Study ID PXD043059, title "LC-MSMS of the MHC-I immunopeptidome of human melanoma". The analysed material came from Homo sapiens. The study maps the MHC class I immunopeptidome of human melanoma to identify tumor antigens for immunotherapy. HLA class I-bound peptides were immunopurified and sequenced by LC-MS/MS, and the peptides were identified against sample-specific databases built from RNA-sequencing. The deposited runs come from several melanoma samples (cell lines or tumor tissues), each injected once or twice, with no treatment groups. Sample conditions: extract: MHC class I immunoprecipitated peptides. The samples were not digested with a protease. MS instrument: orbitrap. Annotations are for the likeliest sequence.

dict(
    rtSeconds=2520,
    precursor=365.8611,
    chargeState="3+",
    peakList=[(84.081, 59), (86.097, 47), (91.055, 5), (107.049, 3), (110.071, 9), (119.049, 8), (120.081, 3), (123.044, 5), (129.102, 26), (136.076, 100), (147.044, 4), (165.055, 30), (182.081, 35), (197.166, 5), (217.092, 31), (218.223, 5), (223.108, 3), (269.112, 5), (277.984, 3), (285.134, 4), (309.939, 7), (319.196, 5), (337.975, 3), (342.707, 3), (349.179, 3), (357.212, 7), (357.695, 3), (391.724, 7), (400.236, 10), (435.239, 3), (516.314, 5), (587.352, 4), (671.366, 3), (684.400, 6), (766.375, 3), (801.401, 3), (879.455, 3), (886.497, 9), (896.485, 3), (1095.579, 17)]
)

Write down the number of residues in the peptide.
9 residues.

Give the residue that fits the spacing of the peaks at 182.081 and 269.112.
Between the peaks lies a gap of 87.031, matching serine (S), for which the residue mass is 87.032.

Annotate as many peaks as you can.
{"182.081": "y(1) +Y", "269.112": "y(2) +S", "357.212": "b(3) +KLD", "357.695": "b(6)^2+ +KDN", "349.179": "b(6)-17^2+", "896.485": "b(8)-18", "84.081": "imm. K-17", "86.097": "imm. L/I", "136.076": "imm. Y"}

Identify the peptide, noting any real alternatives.
KLDKDNLSY
Probability correct: 99%

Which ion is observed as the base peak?
m/z 136.076 is imm. Y: the immonium ion of tyrosine.

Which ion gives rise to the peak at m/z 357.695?
It is b(6)^2+ at m/z 357.695: the first 6 residues (KLDKDN), charge 2+.

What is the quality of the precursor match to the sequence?
The calculated m/z equals 365.8609; accordingly, the error equals +0.6 ppm.

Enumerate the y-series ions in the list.
y1 and y2.